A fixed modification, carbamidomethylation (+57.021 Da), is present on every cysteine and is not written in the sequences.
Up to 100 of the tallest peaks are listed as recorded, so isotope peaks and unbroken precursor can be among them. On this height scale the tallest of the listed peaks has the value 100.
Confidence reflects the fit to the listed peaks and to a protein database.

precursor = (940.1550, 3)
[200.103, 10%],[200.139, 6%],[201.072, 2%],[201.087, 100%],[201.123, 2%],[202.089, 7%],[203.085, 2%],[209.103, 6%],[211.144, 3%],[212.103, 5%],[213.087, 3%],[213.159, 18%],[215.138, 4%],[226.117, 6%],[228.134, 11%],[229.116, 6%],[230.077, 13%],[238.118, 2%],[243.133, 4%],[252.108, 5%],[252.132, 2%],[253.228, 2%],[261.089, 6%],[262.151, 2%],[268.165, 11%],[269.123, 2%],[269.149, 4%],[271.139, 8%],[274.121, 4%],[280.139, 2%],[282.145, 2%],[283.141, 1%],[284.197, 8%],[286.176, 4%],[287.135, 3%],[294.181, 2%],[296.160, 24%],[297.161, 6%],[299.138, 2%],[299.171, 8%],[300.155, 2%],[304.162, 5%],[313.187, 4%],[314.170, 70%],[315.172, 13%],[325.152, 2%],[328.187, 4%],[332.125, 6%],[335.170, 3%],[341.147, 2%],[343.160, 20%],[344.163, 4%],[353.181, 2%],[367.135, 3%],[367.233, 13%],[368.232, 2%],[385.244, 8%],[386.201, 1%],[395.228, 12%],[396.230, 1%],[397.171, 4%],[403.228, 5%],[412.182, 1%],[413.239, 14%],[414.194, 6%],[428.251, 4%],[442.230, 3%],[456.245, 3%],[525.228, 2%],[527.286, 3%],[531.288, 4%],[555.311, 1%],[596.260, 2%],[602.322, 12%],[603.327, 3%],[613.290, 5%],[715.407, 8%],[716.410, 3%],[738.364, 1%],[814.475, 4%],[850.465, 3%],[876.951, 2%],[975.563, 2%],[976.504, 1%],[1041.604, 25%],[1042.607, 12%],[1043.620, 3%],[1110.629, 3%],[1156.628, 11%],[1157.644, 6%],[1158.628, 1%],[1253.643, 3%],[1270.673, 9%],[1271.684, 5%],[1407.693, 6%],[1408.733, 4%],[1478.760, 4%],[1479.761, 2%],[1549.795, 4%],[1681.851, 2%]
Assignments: 304.16 [y2]; 403.23 [y3]; 531.29 [y4]; 602.32 [y5]; 715.41 [y6]; 814.48 [y7]; 1041.60 [y10]; 1156.63 [y11]; 1270.67 [y12]; 1478.76 [y14]; 1549.80 [y15]; 201.09 [b2]; 314.17 [b3]; 413.24 [b4]; 287.14 [y2-NH3]; 386.20 [y3-NH3]; 1253.64 [y12-NH3]; 296.16 [b3-H2O]; 395.23 [b4-H2O]; 738.36 [b7-NH3]; 850.47 [b8-H2O]; 286.18 [a3]; 385.24 [a4]; 200.10 [internal-AQ]; 200.14 [internal-NL-CO]; 201.12 [internal-LD-CO]; 203.09 [internal-AM]; 209.10 [internal-AH]; 213.16 [internal-LV]; 228.13 [internal-NL]; 229.12 [internal-LD]; 230.08 [internal-DN]; 252.11 [internal-HN]; 271.14 [internal-AQA]; 274.12 [internal-AMA]; 280.14 [internal-AAH]; 284.20 [internal-ALV]; 299.17 [internal-NLA]; 313.19 [internal-LAQ]; 328.19 [internal-VLD]; 343.16 [internal-LDN]; 367.14 [internal-HNN(deam)]; 414.19 [internal-DNLA]; 442.23 [internal-VLDN]; 456.25 [internal-LDNL]; 202.09 [b2 isotope]; 297.16 [b3-H2O isotope]; 315.17 [b3 isotope]; 344.16 [internal-LDN isotope]; 396.23 [b4-H2O isotope]; 603.33 [y5 isotope]; 716.41 [y6 isotope]; 1042.61 [y10 isotope]; 1043.62 [y10 2nd isotope]; 1271.68 [y12 isotope]; 1479.76 [y14 isotope]
Best candidate: EALVLDNLAQAMAAHNN(deam)GGLVIAQVER
Reliability: 0.99
Modified residues: deamidation on N17 | Calculated mass: 2817.4443 Da | Precursor mass error: -0.4 ppm | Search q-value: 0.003 | Precursor neutral mass: 2817.443 Da | Residues the ladder does not order: E1-A2, L5-M12, A14-H15, G18-L20, E26-R27

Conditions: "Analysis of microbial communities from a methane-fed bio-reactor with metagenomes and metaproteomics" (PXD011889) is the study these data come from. Microbial communities from a methane-fed bioreactor using selenate as the electron acceptor were studied to link community members to methane oxidation and selenate reduction. Metagenomes from biological replicates served as the protein database for metaproteomic detection of expressed proteins. Recorded for this sample: organism: bioreactor microbial community (Methylocystis, Pseudoxanthomonas, Meiothermus); treatment: methane with selenate as electron acceptor. The digestion used trypsin. Peptides were fragmented with HCD and the spectra were recorded on Q Exactive Plus.